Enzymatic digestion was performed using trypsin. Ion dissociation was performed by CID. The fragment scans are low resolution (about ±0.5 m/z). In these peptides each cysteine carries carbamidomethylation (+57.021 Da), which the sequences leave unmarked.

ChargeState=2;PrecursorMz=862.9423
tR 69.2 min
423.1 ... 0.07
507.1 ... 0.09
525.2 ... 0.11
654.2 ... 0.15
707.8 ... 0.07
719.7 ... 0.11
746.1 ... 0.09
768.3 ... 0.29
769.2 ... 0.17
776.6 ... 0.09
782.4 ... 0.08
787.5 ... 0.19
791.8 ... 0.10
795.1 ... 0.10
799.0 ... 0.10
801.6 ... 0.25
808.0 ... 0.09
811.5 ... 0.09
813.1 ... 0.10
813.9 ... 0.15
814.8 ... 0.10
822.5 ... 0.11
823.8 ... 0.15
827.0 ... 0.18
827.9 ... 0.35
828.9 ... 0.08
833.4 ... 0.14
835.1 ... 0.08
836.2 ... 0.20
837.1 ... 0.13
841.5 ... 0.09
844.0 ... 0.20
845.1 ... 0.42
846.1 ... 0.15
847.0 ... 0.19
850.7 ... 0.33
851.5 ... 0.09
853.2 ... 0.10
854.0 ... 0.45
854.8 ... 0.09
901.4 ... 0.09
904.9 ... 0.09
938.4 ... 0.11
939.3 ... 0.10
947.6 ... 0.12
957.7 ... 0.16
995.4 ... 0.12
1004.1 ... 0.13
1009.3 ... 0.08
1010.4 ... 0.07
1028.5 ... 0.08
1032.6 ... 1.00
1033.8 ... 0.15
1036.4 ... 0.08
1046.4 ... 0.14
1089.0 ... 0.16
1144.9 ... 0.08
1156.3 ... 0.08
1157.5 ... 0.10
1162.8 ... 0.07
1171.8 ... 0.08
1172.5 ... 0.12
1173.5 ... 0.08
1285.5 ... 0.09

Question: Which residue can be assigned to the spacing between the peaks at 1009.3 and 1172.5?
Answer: The difference is 163.2, which corresponds to tyrosine (Y), residue mass 163.1.

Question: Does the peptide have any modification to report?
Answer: Nope.

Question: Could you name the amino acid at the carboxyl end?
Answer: It is arginine (R).

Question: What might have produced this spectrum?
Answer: QIVVIYAAVNGFCDR 99%

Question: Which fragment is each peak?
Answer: 423.1 (b4-NH3); 654.2 (y5); 768.3 (y6); 769.2 (y6 13C); 787.5 (b7); 799.0 (y14^2); 841.5 (b8-NH3); 854.0 (precursor-H2O^2); 938.4 (y8); 957.7 (b9); 1009.3 (y9); 1172.5 (y10); 1173.5 (y10 13C); 1285.5 (y11)